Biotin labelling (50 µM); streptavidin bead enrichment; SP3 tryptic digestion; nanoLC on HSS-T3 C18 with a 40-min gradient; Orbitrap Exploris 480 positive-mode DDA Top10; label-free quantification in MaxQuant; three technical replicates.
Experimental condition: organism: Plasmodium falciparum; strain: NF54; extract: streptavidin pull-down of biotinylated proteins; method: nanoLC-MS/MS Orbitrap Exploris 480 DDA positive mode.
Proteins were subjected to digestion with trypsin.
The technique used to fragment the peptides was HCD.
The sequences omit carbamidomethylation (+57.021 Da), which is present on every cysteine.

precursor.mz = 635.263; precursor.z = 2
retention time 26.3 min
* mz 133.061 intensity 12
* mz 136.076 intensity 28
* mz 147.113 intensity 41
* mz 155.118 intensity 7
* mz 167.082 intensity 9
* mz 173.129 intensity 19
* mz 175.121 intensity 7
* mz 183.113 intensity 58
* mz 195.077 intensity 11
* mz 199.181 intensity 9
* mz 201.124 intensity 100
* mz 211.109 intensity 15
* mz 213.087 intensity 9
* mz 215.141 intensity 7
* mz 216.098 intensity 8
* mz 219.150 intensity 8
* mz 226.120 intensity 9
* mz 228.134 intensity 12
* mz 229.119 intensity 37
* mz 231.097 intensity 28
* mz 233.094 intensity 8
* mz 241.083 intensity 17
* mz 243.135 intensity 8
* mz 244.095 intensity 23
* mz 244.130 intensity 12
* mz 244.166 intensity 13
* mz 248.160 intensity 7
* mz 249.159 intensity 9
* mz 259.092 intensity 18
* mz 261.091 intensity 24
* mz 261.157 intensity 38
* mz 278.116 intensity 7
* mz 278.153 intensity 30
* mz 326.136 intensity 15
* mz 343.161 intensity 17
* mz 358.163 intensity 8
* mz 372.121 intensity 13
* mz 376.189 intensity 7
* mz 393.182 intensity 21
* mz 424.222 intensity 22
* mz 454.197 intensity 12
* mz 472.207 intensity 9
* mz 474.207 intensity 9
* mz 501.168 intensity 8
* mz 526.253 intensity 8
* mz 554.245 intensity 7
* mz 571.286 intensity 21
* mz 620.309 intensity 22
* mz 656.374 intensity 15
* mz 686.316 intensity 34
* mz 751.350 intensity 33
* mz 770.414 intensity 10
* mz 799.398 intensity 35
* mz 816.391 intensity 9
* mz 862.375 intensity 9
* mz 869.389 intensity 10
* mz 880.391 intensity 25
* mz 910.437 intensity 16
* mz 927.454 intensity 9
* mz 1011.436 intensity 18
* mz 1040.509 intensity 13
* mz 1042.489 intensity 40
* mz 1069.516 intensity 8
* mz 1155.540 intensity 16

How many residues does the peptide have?
10 residues in total.

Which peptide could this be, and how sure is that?
1. EEMEMNIDMK - almost certain

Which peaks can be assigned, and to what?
{"147.113": "y(1)", "231.097": "a(2)", "241.083": "b(2)-H2O", "259.092": "b(2)", "278.153": "y(2)", "343.161": "int(NID)", "372.121": "b(3)-H2O", "393.182": "y(3)", "501.168": "b(4)-H2O", "620.309": "y(5)", "751.350": "y(6)", "862.375": "y(7)-H2O", "880.391": "y(7)", "1011.436": "y(8)"}
Another precursor seems to contribute: EVDQLDFYNK (2+, m/z 635.80): b(2) 229.119, y(2) 261.157, y(3) 424.222, b(4) 472.207, y(4) 571.286, y(5) 686.316, y(6) 799.398, y(7) 927.454, y(8) 1042.489